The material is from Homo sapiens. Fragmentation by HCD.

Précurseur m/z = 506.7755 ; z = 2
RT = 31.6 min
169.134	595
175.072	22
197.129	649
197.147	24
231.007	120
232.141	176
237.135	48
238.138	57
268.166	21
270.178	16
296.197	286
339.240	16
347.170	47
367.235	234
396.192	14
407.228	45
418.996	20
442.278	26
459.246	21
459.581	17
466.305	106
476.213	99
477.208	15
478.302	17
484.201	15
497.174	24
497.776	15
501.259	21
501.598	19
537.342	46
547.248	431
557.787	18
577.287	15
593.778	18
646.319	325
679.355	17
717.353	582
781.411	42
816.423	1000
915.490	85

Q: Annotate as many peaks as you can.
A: {"y2": 232.141, "y3": 347.170, "y4": 476.213, "y5": 547.248, "y6": 646.319, "y7": 717.353, "y8": 816.423, "y9": 915.490, "b2": 197.129, "b3": 296.197, "b4": 367.235, "b5": 466.305, "b6": 537.342, "b8": 781.411, "a2": 169.134, "a4": 339.240}

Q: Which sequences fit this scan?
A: PVVAVAEDGR - confident

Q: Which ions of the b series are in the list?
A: b2, b3, b4, b5, b6 and b8.